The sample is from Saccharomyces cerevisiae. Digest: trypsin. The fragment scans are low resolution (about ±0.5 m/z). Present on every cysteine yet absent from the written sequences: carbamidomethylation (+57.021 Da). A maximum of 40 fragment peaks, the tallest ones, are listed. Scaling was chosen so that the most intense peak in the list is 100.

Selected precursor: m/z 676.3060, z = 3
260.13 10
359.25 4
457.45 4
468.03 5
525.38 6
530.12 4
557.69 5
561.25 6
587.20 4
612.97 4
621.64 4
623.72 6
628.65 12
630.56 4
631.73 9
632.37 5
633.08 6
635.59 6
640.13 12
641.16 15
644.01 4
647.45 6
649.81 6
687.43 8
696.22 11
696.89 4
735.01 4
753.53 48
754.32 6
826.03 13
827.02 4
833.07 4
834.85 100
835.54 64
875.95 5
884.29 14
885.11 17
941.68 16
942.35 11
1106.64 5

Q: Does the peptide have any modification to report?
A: Yes, the following: oxidation on M16.

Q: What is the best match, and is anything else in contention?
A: SGDVYNENVDTTTLHM[Oxidation]SK, 99%

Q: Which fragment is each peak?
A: b3 at 260.13, b4 at 359.25, y9²⁺ at 525.38, y16³⁺ at 628.65, y11²⁺ at 631.73, y17³⁺ at 647.45, y12-H2O²⁺ at 687.43, y12²⁺ at 696.22, y13²⁺ at 753.53, y14-H2O²⁺ at 826.03, y14²⁺ at 834.85, y15²⁺ at 884.29, y16²⁺ at 942.35

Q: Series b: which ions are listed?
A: b3 and b4.

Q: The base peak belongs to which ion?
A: Peak at m/z 834.85, assigned y14²⁺: the last 14 residues (YNENVDTTTLHMSK), charge 2+.

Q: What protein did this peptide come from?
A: DNA damage checkpoint protein LCD1 (LCD1, Q04377), residues 467 to 484.